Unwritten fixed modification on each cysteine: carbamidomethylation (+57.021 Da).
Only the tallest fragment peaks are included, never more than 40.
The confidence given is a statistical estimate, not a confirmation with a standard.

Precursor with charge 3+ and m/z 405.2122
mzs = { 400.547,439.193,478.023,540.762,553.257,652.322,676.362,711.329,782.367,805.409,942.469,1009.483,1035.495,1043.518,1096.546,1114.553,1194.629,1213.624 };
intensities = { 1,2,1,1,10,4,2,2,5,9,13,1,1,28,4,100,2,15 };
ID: VATHEK[hydroxyisobutyryl]EWK (strong)
PTMs: hydroxyisobutyrylation on K6; Calculated mass: 1212.6139 Da; Precursor error: +0.7 ppm; Share of listed intensity explained: 86%; Bond coverage: 5 of 8; Taxon: Mus musculus; Neutral mass: 1212.615 Da; Residues whose order the peaks leave open: K6-K9
Ions assigned: 1114.553 [y8], 1043.518 [y7], 1213.624 [parent], 942.469 [y6], 805.409 [y5], 1096.546 [y8-H2O], 676.362 [y4], 439.193 [internal ATHE]

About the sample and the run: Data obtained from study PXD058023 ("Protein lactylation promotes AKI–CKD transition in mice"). The sample was taken from Mus musculus. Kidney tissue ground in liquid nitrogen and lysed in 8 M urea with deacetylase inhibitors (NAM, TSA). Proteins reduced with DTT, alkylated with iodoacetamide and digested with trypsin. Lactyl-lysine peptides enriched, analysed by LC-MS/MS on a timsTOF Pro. Sample conditions: material: kidney. Peptides were produced with trypsin as the protease. Which instrument? timsTOF Pro. Fragment peaks have been charge-reduced to 1+ wherever their charge could be determined.